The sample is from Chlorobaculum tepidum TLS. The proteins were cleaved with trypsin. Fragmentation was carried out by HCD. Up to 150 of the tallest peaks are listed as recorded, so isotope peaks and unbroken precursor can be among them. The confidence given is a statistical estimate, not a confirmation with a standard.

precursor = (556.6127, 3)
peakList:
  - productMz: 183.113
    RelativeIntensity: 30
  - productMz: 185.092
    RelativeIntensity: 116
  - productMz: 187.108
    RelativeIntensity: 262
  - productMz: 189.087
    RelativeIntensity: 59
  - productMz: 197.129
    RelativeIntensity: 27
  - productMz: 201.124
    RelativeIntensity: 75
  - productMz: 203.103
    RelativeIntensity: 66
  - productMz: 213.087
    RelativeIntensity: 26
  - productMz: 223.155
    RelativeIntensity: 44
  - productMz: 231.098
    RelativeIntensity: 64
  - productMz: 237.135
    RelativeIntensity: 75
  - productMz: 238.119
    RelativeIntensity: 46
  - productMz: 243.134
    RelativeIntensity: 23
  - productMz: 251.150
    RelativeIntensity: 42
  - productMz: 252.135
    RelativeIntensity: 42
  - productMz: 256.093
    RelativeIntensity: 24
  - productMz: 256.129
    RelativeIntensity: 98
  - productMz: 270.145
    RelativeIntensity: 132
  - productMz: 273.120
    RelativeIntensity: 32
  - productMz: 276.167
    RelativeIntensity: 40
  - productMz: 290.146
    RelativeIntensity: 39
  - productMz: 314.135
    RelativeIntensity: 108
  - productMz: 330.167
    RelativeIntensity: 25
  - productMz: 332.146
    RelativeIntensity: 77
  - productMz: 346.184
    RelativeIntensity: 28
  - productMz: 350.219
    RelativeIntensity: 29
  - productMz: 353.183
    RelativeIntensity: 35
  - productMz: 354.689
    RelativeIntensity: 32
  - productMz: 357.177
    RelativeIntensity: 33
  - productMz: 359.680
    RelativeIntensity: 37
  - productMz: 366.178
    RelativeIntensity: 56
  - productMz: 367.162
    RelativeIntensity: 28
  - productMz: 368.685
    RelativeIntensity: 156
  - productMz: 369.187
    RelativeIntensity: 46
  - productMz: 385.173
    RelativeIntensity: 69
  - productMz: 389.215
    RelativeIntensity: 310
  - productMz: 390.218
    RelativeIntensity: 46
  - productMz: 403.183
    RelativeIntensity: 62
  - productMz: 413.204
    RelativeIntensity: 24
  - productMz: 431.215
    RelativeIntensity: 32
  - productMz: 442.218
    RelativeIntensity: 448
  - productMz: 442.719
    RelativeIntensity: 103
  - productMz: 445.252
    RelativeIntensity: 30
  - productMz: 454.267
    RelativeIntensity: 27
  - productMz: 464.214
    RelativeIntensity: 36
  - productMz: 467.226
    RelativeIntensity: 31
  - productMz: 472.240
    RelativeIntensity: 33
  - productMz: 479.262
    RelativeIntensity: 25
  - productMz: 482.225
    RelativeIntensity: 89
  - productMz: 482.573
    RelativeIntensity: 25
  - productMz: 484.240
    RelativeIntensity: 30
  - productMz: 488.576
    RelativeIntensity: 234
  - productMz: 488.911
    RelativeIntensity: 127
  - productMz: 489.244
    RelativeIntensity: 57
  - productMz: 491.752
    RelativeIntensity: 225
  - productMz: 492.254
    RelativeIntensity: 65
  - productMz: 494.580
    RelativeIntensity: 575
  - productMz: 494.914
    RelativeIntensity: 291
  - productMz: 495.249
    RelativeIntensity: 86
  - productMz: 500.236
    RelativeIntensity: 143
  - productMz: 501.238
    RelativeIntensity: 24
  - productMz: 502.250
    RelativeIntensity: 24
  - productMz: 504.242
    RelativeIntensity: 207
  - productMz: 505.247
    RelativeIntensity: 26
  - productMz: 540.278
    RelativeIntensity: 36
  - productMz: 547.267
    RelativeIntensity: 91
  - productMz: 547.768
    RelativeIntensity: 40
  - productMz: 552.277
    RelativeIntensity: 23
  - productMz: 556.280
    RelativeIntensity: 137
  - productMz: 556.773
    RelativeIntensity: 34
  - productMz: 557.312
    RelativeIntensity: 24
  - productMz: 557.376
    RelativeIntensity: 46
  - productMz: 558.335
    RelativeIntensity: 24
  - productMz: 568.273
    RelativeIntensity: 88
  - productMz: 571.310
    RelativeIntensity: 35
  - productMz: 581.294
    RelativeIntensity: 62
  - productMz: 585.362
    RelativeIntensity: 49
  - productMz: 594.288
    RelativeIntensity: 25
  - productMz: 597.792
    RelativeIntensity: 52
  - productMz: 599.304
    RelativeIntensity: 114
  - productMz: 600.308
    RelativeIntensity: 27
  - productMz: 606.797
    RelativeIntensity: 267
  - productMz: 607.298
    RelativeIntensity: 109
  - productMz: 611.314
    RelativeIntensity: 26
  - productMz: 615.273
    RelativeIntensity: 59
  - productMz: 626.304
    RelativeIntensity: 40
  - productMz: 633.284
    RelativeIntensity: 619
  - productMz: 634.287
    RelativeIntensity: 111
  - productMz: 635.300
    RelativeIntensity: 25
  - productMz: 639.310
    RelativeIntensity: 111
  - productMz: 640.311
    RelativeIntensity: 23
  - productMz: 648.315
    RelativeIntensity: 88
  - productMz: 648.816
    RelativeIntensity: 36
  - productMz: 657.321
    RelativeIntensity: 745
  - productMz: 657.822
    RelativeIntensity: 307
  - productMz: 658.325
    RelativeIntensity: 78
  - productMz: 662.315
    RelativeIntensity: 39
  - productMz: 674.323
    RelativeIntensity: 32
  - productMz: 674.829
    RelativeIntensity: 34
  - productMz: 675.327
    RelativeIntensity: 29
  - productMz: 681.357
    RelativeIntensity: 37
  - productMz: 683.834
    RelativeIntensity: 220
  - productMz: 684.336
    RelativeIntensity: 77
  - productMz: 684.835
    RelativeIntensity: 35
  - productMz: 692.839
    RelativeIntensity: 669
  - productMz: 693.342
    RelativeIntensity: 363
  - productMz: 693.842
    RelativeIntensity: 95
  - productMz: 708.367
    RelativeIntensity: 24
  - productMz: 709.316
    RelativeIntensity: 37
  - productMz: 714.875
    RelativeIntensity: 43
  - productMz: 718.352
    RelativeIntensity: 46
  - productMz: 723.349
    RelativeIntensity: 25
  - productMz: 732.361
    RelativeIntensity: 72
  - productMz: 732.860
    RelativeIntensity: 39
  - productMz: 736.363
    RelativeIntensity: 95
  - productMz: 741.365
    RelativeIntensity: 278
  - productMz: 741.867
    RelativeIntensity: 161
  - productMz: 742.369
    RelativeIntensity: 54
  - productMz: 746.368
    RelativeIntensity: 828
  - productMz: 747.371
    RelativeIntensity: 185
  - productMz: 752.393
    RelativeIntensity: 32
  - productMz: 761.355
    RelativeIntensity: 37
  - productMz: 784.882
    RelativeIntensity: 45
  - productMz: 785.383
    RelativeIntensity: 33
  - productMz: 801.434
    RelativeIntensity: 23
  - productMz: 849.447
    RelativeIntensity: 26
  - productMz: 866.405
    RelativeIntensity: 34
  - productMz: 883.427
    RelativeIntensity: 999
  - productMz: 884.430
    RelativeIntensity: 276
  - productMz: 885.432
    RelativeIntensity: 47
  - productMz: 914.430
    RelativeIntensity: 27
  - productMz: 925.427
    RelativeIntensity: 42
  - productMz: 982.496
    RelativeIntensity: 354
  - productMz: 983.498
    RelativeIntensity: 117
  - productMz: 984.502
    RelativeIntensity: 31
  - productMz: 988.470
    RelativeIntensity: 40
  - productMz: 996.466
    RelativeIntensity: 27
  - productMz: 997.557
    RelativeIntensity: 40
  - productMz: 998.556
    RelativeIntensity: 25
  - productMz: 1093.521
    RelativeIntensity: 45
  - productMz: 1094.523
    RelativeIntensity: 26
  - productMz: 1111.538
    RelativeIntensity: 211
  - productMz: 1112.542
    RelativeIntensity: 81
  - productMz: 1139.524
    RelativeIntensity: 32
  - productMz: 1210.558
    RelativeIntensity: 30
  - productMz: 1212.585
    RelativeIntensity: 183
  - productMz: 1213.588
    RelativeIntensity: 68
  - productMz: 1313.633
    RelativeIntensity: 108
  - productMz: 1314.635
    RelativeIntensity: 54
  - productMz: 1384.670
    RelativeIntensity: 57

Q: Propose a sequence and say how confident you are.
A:
* VSPATTEVHIEDVDR, probability 0.99

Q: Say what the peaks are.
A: 185.09 -> internal-SP; 187.11 -> b2; 203.10 -> internal-TT; 213.09 -> internal-TE-H2O; 223.16 -> internal-HI-CO; 231.10 -> internal-TE; 237.14 -> internal-VH; 238.12 -> internal-SPA-H2O; 243.13 -> internal-IE; 251.15 -> internal-HI; 252.14 -> internal-PAT-H2O; 256.13 -> internal-SPA; 270.15 -> internal-PAT; 273.12 -> y2-NH3; 290.15 -> y2; 314.14 -> internal-TTE-H2O; 330.17 -> internal-TEV; 332.15 -> internal-TTE; 350.22 -> internal-VHI; 357.18 -> internal-SPAT; 366.18 -> internal-EVH; 389.22 -> y3; 390.22 -> y3 iso1; 403.18 -> internal-ATTE; 431.22 -> internal-TTEV; 442.22 -> y7^2; 442.72 -> y7^2 iso1; 467.23 -> internal-TEVH; 479.26 -> internal-EVHI; 491.75 -> y8^2; 492.25 -> y8^2 iso1; 494.58 -> y13^3; 494.91 -> y13^3 iso1; 495.25 -> y13^3 iso2; 500.24 -> internal-PATTE; 501.24 -> internal-PATTE iso1; 504.24 -> y4; 505.25 -> y4 iso1; 547.27 -> y9-H2O^2; 547.77 -> y9-H2O^2 iso1; 597.79 -> y10-H2O^2; 599.30 -> internal-PATTEV; 600.31 -> internal-PATTEV iso1; 606.80 -> y10^2; 607.30 -> y10^2 iso1; 615.27 -> y5-H2O; 633.28 -> y5; 634.29 -> y5 iso1; 648.32 -> y11-H2O^2; 648.82 -> y11-H2O^2 iso1; 657.32 -> y11^2; 657.82 -> y11^2 iso1; 658.33 -> y11^2 iso2; 683.83 -> y12-H2O^2; 684.34 -> y12-H2O^2 iso1; 684.84 -> y12-H2O^2 iso2; 692.84 -> y12^2; 693.34 -> y12^2 iso1; 693.84 -> y12^2 iso2; 732.36 -> y13-H2O^2; 732.86 -> y13-H2O^2 iso1; 741.37 -> y13^2; 741.87 -> y13^2 iso1; 742.37 -> y13^2 iso2; 746.37 -> y6; 747.37 -> y6 iso1; 784.88 -> y14^2; 785.38 -> y14^2 iso1; 866.41 -> y7-NH3; 883.43 -> y7; 884.43 -> y7 iso1; 885.43 -> y7 iso2; 982.50 -> y8; 983.50 -> y8 iso1; 984.50 -> y8 iso2; 1093.52 -> y9-H2O; 1094.52 -> y9-H2O iso1; 1111.54 -> y9; 1112.54 -> y9 iso1; 1212.59 -> y10; 1213.59 -> y10 iso1; 1313.63 -> y11; 1314.64 -> y11 iso1; 1384.67 -> y12
Probably mixed in: KIAQIKDGEELVGNR/3 at m/z 557.31, with 346.18 -> y3; 445.25 -> y4; 558.34 -> y5; 988.47 -> y9